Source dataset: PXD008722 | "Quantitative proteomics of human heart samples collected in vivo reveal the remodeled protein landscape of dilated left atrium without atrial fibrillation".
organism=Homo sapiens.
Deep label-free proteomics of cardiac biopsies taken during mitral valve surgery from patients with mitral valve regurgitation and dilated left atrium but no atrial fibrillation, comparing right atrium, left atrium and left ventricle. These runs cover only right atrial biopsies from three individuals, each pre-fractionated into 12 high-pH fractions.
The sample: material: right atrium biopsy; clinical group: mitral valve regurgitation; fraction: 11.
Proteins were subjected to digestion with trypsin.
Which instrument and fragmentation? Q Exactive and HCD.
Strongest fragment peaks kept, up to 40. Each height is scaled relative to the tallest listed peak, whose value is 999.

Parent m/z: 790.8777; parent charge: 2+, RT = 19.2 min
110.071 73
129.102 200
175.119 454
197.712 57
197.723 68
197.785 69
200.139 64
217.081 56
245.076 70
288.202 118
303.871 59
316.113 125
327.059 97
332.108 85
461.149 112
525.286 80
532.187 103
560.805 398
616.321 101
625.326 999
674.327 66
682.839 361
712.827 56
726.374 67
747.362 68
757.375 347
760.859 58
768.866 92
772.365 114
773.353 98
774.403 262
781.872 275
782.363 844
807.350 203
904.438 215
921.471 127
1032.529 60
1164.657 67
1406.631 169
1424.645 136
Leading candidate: SEDEAKFPTMNRR
Probability correct: 0.99
Competing matches: none close
Modifications: none | Formula: C65H105N21O23S | Precursor error: -0.3 ppm | Intensity explained: 80% | Species: Homo sapiens | Order taken from the database: P8-R12
Matched peaks:
175.119: y1
200.139: int AK
217.081: b2
245.076: int ED
316.113: int DEA
332.108: b3
461.149: b4
525.286: y8²⁺
532.187: b5
560.805: y9²⁺
616.321: y10-H2O²⁺
625.326: y10²⁺
674.327: y11-NH3²⁺
682.839: y11²⁺
747.362: y12²⁺
757.375: y6-NH3
774.403: y6
781.872: prec-H2O²⁺
782.363: prec-NH3²⁺
807.350: b7
904.438: y7-NH3
921.471: y7
1032.529: y8-NH3
1406.631: b12